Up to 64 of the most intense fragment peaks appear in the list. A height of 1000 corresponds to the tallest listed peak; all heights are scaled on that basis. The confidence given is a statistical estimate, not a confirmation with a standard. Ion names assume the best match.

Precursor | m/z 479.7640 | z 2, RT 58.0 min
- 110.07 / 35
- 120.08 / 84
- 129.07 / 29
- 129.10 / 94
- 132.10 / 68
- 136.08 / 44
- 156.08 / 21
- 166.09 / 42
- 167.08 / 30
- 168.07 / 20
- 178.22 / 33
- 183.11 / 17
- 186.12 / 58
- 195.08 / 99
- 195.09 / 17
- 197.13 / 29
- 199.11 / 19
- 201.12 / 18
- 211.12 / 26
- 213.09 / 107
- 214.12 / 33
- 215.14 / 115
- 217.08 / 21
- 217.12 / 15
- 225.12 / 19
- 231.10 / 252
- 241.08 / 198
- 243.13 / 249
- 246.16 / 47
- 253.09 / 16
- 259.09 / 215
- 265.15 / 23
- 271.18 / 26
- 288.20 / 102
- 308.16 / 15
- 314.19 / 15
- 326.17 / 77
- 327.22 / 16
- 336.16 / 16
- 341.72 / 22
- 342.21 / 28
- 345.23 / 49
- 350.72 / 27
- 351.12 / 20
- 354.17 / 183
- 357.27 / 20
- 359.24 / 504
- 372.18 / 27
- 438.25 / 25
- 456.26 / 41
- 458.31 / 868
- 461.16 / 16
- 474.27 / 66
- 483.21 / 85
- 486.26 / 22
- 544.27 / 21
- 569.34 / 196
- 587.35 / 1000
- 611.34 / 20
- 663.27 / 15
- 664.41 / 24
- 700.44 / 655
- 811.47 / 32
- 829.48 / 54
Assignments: 132.10 y1; 215.14 EL-28 internal; 225.12 EL-18 internal; 231.10 a2; 241.08 b2-18; 243.13 EL internal; 259.09 b2; 271.18 y2-17; 288.20 y2; 327.22 VAR internal; 341.72 y6-18^2+; 342.21 y3-17; 350.72 y6^2+; 354.17 b3-18; 359.24 y3; 372.18 b3; 456.26 EVAR internal; 458.31 y4; 483.21 b4-18; 569.34 y5-18; 587.35 y5; 700.44 y6; 811.47 y7-18; 829.48 y7
Likeliest peptide: EELEVARL
Confidence: 99%
Chemical formula: C41H71N11O15 | Error: +0.4 ppm | Intensity explained: 78% | Cleavages seen: 7 of 7 | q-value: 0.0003 | From protein: Ras GTPase-activating-like protein IQGAP2 (IQGAP2, Q13576) | Residues: 800-807 | Species: Homo sapiens | Precursor neutral mass: 957.513 Da | Order not shown by the fragments: none

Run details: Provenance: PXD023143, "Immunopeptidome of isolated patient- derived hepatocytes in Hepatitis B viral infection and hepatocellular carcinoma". Organism(s): Homo sapiens. The sample: extract: HLA-I bound peptides (immunoprecipitation). There was no protease digestion in this experiment. MS2 spectra: HCD, acquired on Orbitrap Fusion Lumos.